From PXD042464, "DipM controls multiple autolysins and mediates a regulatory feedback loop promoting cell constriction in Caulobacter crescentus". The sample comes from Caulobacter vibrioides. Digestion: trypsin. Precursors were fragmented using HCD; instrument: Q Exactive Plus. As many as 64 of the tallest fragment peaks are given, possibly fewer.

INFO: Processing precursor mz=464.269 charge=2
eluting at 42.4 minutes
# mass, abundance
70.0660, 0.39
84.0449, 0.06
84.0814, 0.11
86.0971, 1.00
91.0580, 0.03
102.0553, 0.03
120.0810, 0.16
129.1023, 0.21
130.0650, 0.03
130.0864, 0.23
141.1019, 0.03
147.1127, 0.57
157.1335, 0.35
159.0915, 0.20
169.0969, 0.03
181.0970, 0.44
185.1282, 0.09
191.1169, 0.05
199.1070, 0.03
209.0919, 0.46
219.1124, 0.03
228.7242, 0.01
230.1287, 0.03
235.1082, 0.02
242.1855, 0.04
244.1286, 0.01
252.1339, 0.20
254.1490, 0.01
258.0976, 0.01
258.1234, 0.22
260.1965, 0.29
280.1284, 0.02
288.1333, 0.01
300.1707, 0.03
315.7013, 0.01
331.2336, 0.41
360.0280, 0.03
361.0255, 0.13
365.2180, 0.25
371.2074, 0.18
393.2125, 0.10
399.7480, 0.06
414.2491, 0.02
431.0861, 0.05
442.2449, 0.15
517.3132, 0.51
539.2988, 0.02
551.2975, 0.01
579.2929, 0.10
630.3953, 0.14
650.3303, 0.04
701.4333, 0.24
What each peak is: 147.1127 (y1); 260.1965 (y2); 331.2336 (y3); 517.3132 (y4); 630.3953 (y5); 315.7013 (y5++); 701.4333 (y6); 399.7480 (y7++); 129.1023 (y1-H2O); 130.0864 (y1-NH3); 242.1855 (y2-H2O); 209.0919 (b2-H2O); 280.1284 (b3-H2O); 393.2125 (b4-H2O); 579.2929 (b5-H2O); 650.3303 (b6-H2O); 102.0553 (a1); 199.1070 (a2); 141.1019 (internal-PA-CO); 157.1335 (internal-AL-CO); 169.0969 (internal-PA); 185.1282 (internal-AL); 230.1287 (internal-WA-CO); 258.1234 (internal-WA); 300.1707 (internal-LW); 371.2074 (internal-ALW); 442.2449 (internal-ALWA); 539.2988 (internal-PALWA); 70.0660 (P immonium); 84.0449 (E-H2O immonium); 84.0814 (K-NH3 immonium); 86.0971 (L/I immonium); 159.0915 (W immonium)
Proposed sequence: EPALWAIK (near certain, 99%)
PTMs: none | Elemental formula: C45H70N10O11 | Monoisotopic mass: 926.5226 Da | Bonds covered: 7 of 7 | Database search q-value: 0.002 | Source protein: TraB superfamily protein (CCNA_02312, A0A0H3CA42) | Taxon: Caulobacter vibrioides | Order not fixed by the main ion series: none